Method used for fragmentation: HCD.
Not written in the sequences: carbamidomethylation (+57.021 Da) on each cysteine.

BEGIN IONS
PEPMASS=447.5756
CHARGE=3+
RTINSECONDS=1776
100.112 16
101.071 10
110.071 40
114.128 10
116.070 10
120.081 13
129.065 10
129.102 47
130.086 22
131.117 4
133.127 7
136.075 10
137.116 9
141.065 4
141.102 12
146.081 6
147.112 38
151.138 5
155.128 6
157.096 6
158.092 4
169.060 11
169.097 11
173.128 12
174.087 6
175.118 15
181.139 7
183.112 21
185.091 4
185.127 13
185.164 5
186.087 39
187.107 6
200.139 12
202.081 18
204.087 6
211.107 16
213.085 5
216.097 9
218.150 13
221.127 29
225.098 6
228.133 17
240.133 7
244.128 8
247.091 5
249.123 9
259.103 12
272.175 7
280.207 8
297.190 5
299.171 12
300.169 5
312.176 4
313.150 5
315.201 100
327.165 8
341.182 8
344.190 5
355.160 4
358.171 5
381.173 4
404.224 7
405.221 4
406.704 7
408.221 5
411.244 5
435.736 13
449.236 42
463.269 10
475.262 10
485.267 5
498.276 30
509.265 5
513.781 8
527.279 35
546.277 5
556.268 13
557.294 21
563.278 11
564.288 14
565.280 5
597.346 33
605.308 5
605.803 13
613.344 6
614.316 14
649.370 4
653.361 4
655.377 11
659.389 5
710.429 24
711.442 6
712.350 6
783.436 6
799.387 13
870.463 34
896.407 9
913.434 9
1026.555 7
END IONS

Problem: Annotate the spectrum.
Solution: 101.071 Q immonium, 129.102 y1-H2O, 130.086 y1-NH3, 147.112 y1, 200.139 a2, 211.107 b2-NH3, 218.150 y2, 228.133 b2, 244.128 int SGV, 259.103 int NSG, 297.190 y3-H2O, 315.201 y3, 341.182 int KPD, 344.190 int SQK, 355.160 b4-NH3, 358.171 int NSGV, 381.173 int PDPA, 435.736 y8²⁺, 485.267 y9²⁺, 509.265 y5-H2O, 513.781 y10²⁺, 527.279 y5, 557.294 y11²⁺, 605.308 y12-H2O²⁺, 605.803 y12-NH3²⁺, 614.316 y12²⁺, 655.377 y6, 783.436 y7, 870.463 y8, 1026.555 y10

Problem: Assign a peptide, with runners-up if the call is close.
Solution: LNSGVSQKPDPAK (prob. 99%)

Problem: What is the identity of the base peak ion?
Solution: m/z 315.201 = y3; the last 3 residues (PAK), charge 1+.

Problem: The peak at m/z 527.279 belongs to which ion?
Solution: m/z 527.279 is y5: the last 5 residues (PDPAK), charge 1+.

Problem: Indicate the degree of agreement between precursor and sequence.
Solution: Calculated m/z 447.5771 implies an error of -3.4 ppm.